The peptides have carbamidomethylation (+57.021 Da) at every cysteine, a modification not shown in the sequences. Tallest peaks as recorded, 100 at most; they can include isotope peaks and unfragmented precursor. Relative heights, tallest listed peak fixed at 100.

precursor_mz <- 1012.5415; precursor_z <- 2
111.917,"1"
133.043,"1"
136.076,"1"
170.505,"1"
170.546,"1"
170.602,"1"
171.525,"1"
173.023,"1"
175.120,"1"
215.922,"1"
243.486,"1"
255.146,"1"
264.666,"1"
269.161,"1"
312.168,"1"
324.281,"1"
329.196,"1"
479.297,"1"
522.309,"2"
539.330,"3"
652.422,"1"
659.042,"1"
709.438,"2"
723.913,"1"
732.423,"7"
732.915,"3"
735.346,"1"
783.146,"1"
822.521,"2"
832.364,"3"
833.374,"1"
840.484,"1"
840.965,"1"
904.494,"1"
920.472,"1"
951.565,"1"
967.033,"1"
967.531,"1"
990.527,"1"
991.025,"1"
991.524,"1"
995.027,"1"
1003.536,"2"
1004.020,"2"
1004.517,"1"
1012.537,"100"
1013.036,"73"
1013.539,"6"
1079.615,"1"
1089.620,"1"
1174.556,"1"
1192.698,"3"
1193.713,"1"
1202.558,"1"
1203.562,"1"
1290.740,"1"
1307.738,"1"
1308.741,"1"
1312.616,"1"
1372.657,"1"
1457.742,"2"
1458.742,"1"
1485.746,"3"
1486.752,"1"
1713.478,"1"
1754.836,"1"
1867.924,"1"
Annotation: 175.120: y1 +R, 329.196: y3 +GP, 539.330: y5 +PL, 652.422: y6 +I, 709.438: y7 +G, 822.521: y8 +I, 951.565: y9 +E, 1079.615: y10 +Q, 1192.698: y11 +L, 1307.738: y12 +D, 732.423: y13++ +R, 920.472: y16++ +CTD, 832.364: b7, 1202.558: b10 +LQE, 1372.657: b12 +IG, 1485.746: b13 +I, 255.146: y2-NH3, 312.168: y3-NH3, 522.309: y5-NH3, 723.913: y13-NH3++, 1174.556: a10, 1457.742: a13, 1003.536: precursor-H2O++, 1004.020: precursor-NH3++, 1012.537: precursor++, 133.043: imm C(cam), 833.374: b7 isotope, 1004.517: precursor-NH3++ isotope, 1013.036: precursor++ isotope, 1013.539: precursor++ 2nd isotope, 1203.562: b10 isotope, 1308.741: y12 isotope, 1458.742: a13 isotope, 1486.752: b13 isotope
Proposed sequence: ALCTDRDLQEIGIPLGPR, 99%
Modified residues: only the fixed ones | Molecular formula: C86H146N26O28S | Calculated monoisotopic mass: 2023.0521 Da | Mass error: +8.1 ppm | Explained intensity: 92% | Backbone bonds with an ion: 12 of 17 | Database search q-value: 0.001 | Species: Homo sapiens | Precursor neutral mass: 2023.068 Da | Order not fixed by the main ion series: A1-L2, C3-D5, P14-L15, G16-P17

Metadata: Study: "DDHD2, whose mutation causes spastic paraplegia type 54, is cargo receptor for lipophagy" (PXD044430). The origin of the sample is Homo sapiens. The proteins had been digested by trypsin. Peptides were fragmented with HCD and the spectra were recorded on Orbitrap Fusion Lumos.